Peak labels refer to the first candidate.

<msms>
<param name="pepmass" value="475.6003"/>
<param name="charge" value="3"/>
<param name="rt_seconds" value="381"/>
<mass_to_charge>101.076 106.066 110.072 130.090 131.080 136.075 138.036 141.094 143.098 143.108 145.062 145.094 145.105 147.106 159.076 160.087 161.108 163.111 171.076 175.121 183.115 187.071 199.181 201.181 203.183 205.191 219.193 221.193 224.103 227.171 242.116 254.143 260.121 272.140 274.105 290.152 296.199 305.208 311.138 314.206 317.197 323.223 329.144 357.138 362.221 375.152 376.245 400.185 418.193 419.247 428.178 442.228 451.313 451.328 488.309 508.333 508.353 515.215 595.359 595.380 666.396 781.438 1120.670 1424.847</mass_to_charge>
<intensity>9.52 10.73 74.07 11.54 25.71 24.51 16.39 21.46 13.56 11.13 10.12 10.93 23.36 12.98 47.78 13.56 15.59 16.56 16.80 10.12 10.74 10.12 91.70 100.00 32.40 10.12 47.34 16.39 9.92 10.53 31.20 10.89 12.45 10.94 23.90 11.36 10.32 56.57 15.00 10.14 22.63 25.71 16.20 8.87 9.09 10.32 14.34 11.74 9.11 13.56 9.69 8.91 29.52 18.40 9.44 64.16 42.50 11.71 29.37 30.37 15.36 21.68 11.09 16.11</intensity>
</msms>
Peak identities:
199.181 a_2
227.171 b_2
260.121 internal SAT
296.199 b_3-H2O
305.208 tag ion
314.206 b_3
451.313 y_1
508.333 y_2
595.380 y_3
666.396 y_4
781.438 y_5
Plausible peptides:
1. LISATSADASGK(+304.21): confident, 99%
PTMs: an iTRAQ 8-plex tag on K12
Formula: C53[13C]7H105N16[15N]O22
Intensity explained: 25%
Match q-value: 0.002

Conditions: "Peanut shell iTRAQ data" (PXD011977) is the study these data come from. The sample is from Arachis hypogaea. Proteomic identification and quantitation of peanut shells under different treatment conditions. Samples were iTRAQ-labelled, pooled into two multiplexed sets, and each set was separated into high-pH reversed-phase fractions analysed by LC-MS/MS. Conditions of this sample: run type: fraction series; material: shell; extract: high-pH reversed-phase peptide fraction; itraq channels: mixed treatment conditions. Digestion of the proteins employed trypsin. The instrument was TripleTOF 5600.